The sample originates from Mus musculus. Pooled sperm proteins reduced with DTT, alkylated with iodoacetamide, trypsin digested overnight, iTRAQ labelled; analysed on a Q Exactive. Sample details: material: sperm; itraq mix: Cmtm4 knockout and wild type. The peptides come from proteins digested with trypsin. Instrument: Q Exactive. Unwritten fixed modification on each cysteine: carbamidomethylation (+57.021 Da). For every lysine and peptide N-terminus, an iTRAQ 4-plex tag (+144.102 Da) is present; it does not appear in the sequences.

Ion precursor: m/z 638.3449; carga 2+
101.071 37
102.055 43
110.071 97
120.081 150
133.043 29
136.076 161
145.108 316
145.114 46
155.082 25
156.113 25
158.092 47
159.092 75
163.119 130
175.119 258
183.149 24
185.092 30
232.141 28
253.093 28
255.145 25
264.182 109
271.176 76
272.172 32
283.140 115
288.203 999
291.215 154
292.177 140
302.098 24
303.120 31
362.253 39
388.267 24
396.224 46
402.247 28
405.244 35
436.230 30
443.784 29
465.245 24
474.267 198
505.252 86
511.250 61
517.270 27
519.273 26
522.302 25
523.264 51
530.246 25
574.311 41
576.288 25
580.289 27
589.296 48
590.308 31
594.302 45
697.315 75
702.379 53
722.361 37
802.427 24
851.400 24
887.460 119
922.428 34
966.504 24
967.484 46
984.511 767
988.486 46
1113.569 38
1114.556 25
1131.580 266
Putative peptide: FPGQLN(+0.98)ADLR
Confidence: confident
Formula: C54[13C]3H90N15[15N]O17; Theoretical neutral mass: 1274.6741 Da; Error: +0.9 ppm; Bonds covered: 7 of 9; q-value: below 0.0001; Precursor neutral mass: 1274.675 Da; Order not shown by the fragments: G3-Q4, A7-D8
Fragment matches: 101.071 (imm(Q)); 120.081 (imm(F)); 145.108 (intact tag); 155.082 (internal-PG); 158.092 (y1-NH3); 175.119 (y1); 264.182 (a1); 271.176 (y2-NH3); 283.140 (internal-PGQ); 288.203 (y2); 292.177 (b1); 302.098 (internal-N(+0.98)AD); 396.224 (internal-PGQL); 474.267 (y4); 511.250 (internal-PGQLN(+0.98)); 574.311 (b4); 589.296 (y5); 702.379 (y6); 802.427 (b6); 887.460 (y8); 966.504 (y9-H2O); 967.484 (y9-NH3); 984.511 (y9); 988.486 (b8)